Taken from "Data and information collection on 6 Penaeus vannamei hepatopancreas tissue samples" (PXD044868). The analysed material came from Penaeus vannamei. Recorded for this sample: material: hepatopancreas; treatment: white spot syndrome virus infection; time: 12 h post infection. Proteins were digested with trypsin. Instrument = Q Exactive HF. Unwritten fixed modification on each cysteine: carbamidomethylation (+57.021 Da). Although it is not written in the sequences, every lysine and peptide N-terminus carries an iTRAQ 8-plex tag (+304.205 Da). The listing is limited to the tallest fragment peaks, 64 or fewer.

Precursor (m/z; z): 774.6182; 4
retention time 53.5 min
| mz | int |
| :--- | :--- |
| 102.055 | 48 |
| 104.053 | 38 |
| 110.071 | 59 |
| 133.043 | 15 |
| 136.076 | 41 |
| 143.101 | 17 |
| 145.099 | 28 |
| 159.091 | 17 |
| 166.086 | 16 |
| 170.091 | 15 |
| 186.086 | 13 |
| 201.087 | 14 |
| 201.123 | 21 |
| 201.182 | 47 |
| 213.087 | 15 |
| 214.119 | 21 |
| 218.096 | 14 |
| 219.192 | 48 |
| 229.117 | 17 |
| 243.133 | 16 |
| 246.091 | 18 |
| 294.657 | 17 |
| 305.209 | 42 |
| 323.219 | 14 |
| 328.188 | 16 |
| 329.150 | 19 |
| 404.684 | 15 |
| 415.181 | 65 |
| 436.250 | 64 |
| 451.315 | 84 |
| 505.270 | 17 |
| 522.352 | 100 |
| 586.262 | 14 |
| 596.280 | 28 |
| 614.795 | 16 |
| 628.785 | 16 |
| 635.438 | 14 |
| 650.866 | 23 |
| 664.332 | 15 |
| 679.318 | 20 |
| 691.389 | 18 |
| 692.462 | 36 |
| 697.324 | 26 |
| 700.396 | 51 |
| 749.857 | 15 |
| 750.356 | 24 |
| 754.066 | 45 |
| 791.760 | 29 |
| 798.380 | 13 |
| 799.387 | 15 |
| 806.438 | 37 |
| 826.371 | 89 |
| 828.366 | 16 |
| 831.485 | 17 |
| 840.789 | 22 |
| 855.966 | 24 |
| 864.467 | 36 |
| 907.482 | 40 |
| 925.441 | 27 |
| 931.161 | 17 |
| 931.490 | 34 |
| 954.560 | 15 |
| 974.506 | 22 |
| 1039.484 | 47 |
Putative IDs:
#1 MCTEVNMVDLVTVHHEMGHIEYF [90%]
Modifications: only the fixed ones
Formula: C128[13C]7H207N34[15N]O40S4
Monoisotopic mass: 3094.4328 Da
Mass error: +3.5 ppm
Explained intensity: 31%
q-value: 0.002
Taxon: Penaeus vannamei
Neutral mass: 3094.444 Da
Termini: one end was not made by the enzyme
Peak annotations: 102.055 -> imm E, 104.053 -> imm M, 110.071 -> imm H, 133.043 -> imm C(cam), 136.076 -> imm Y, 166.086 -> y(1), 328.188 -> internal-VDL, 329.150 -> y(2), 436.250 -> b(1), 596.280 -> b(2), 679.318 -> b(3)-H2O, 697.324 -> b(3), 798.380 -> a(4), 826.371 -> b(4), 925.441 -> b(5), 1039.484 -> b(6)